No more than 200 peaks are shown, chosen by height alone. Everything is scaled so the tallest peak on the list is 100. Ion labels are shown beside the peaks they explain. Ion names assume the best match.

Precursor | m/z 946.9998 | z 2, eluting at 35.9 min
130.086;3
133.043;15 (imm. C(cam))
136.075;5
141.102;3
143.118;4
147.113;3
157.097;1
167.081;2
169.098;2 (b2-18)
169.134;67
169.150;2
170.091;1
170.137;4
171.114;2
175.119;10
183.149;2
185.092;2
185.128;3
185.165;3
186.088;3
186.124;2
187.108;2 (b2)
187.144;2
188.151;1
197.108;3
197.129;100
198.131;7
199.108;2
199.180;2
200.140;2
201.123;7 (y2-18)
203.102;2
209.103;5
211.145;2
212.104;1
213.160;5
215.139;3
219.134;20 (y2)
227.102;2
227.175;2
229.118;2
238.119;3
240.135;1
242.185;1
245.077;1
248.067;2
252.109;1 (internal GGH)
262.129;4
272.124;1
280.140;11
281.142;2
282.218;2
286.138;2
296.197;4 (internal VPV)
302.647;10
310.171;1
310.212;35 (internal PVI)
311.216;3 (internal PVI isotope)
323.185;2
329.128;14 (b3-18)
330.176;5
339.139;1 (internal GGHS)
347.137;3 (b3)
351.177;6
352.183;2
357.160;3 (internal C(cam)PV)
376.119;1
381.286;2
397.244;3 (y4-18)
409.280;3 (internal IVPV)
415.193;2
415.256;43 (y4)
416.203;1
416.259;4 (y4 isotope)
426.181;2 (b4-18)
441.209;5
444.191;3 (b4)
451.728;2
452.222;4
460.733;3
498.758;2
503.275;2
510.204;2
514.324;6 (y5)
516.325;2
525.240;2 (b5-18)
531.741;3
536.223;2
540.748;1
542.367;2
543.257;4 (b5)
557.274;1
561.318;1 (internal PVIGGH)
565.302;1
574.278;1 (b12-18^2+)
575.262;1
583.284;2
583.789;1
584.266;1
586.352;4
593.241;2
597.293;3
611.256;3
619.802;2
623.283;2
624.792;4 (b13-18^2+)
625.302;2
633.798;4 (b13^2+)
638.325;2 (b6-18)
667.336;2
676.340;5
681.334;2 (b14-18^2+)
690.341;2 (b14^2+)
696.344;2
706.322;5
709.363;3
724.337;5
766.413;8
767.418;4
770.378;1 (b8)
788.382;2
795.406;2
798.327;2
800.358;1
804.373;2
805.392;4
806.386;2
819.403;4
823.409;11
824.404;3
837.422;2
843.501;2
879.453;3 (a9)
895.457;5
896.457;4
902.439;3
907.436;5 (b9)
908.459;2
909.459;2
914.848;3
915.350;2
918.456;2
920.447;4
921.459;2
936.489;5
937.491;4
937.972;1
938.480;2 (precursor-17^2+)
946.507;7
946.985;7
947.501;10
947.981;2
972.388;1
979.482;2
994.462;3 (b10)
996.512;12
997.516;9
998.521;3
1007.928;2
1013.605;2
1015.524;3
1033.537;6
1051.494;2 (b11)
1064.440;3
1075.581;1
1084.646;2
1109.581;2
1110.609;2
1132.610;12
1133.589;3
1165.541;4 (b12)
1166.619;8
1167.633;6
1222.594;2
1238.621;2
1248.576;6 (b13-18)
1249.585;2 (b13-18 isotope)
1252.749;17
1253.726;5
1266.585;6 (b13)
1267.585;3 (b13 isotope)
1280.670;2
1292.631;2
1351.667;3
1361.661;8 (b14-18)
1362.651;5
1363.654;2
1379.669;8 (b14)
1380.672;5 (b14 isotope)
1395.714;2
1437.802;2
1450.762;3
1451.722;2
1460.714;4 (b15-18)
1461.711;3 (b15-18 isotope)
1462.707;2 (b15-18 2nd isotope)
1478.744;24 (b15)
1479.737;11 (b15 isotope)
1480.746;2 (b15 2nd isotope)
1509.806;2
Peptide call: VSC(cam)PVIGGHSGNTIVPVLS
Confidence: 99%
Chemical formula: C82H137N23O26S; Error: +1.3 ppm; Intensity explained: 32%; Termini: one end was not made by the enzyme

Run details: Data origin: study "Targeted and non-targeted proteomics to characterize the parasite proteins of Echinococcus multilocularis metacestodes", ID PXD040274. Organism(s): Echinococcus multilocularis. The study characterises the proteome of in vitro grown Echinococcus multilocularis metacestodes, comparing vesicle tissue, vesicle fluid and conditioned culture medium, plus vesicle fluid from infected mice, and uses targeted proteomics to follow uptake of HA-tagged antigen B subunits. Conditions of this sample: material: metacestode vesicle tissue; method: nanoLC C18, Q Exactive, data-dependent label-free. Cleavage enzyme: trypsin. MS/MS fragmentation: HCD.